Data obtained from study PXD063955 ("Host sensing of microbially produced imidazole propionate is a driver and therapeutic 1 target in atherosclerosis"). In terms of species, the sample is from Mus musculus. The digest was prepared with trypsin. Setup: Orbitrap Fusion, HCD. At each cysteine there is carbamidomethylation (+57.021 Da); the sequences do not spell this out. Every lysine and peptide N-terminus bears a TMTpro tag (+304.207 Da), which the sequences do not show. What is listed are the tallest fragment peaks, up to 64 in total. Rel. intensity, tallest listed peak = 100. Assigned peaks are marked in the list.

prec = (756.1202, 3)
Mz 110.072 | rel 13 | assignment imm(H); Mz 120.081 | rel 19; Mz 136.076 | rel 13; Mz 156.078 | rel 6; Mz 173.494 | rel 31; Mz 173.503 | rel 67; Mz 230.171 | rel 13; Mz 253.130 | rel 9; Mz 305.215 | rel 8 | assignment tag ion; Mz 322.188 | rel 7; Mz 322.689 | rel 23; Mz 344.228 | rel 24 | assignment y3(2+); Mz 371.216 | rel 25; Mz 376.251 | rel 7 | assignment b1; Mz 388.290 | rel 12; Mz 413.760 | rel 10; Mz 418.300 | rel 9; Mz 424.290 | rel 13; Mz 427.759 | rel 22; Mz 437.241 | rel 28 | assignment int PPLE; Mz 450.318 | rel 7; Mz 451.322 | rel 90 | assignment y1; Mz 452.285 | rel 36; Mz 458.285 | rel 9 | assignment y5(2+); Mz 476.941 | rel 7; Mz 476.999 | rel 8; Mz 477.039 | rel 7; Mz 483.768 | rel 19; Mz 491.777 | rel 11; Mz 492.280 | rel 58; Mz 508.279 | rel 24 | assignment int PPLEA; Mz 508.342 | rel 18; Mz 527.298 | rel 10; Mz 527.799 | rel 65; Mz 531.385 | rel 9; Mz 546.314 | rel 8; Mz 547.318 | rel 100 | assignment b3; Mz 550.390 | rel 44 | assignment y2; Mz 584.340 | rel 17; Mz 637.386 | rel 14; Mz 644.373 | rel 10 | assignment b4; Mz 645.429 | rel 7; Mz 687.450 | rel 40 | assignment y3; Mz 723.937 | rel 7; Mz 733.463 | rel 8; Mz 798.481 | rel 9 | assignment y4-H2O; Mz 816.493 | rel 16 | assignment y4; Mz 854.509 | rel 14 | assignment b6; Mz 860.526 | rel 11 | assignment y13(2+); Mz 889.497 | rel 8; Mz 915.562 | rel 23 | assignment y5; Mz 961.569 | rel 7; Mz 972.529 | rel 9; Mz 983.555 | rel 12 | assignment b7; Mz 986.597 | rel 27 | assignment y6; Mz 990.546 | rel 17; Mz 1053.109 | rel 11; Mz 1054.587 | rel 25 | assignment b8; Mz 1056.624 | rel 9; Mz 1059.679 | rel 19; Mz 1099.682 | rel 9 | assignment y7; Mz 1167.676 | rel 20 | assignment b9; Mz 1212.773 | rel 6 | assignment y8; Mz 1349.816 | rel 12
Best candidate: AGNPPLEALLAVEHVK
Confidence in the match: 0.99
Monoisotopic mass: 2265.3342 Da; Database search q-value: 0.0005; Neutral mass: 2265.339 Da; Termini: one end was not made by the enzyme; Order not fixed by the main ion series: G2-N3, P5-L6